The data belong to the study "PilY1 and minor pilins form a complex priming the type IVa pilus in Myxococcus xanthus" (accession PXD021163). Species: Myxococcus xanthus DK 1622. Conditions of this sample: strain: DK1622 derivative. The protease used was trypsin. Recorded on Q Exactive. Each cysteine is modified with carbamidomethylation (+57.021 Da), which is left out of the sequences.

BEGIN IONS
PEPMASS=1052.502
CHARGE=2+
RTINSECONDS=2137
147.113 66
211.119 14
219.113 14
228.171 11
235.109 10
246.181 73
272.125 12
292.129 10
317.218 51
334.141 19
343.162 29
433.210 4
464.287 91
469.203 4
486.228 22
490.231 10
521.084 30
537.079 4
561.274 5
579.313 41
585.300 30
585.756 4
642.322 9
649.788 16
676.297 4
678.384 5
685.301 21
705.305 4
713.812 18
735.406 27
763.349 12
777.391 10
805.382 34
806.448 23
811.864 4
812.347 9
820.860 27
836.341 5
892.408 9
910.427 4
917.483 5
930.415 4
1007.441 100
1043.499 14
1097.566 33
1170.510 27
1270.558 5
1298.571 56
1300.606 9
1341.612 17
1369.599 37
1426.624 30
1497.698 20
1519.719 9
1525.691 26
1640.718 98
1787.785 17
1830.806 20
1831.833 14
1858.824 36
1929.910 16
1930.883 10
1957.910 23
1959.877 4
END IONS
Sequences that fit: {"AREEVGYSDYQAGVDFAVK": "99%"}
Modifications: none; Elemental formula: C93H138N24O32; Share of listed intensity explained: 90%; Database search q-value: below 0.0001; Neutral mass: 2102.989 Da; Order not shown by the fragments: A1-E4
Annotated peaks:
| m/z | ion |
|---|---|
| 147.113 | y1 |
| 211.119 | b2-NH3 |
| 219.113 | internal FA |
| 228.171 | y2-H2O |
| 246.181 | y2 |
| 272.125 | internal GVD |
| 292.129 | internal YQ |
| 317.218 | y3 |
| 334.141 | internal DFA |
| 343.162 | internal AGVD |
| 433.210 | internal VDFA |
| 464.287 | y4 |
| 469.203 | b4-NH3 |
| 486.228 | b4 |
| 579.313 | y5 |
| 585.300 | b5 |
| 585.756 | b10^2 |
| 642.322 | b6 |
| 649.788 | b11^2 |
| 676.297 | b12-H2O^2 |
| 678.384 | y6 |
| 685.301 | b12^2 |
| 705.305 | b13-NH3^2 |
| 713.812 | b13^2 |
| 735.406 | y7 |
| 763.349 | b14^2 |
| 777.391 | a7 |
| 805.382 | b7 |
| 806.448 | y8 |
| 811.864 | b15-H2O^2 |
| 812.347 | b15-NH3^2 |
| 820.860 | b15^2 |
| 892.408 | b8 |
| 917.483 | y9-NH3 |
| 930.415 | y17-NH3^2 |
| 1007.441 | b9 |
| 1043.499 | parent-H2O^2 |
| 1097.566 | y10 |
| 1170.510 | b10 |
| 1298.571 | b11 |
| 1341.612 | a12 |
| 1369.599 | b12 |
| 1426.624 | b13 |
| 1497.698 | a14 |
| 1519.719 | y14 |
| 1525.691 | b14 |
| 1640.718 | b15 |
| 1787.785 | b16 |
| 1858.824 | b17 |
| 1957.910 | b18 |